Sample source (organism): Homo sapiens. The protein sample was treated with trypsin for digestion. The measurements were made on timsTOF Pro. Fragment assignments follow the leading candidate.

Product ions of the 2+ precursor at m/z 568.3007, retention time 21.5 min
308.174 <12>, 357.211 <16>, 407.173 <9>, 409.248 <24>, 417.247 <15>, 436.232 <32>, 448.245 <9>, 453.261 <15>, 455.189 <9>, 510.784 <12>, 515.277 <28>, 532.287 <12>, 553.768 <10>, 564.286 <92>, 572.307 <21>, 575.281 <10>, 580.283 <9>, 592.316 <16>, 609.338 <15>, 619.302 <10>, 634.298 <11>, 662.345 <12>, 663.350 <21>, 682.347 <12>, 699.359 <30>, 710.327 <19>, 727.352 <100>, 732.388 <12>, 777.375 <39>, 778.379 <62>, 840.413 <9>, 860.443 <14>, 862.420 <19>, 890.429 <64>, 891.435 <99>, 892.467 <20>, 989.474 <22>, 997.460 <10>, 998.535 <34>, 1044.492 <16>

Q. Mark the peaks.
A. 727.352: b6 | 564.286: b5 | 890.429: b7 | 998.535: y8 | 436.232: b4 | 699.359: a6 | 409.248: y3 | 989.474: b8 | 572.307: y4 | 710.327: b6-NH3 | 862.420: a7 | 308.174: b3

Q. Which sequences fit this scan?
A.
* HGLQQYYVK (secure)

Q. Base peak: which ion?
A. You are looking at b6 at m/z 727.352, which corresponds to the first 6 residues (HGLQQY), charge 1+.

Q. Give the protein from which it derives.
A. ATP-dependent RNA helicase DDX39A (DDX39A, O00148), residues 259 to 267; it is shared, with other genes numbering 1.

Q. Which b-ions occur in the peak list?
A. b3, b4, b5, b6, b7 and b8.

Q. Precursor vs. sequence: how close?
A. +4.1 ppm, based on a calculated m/z of 568.2984.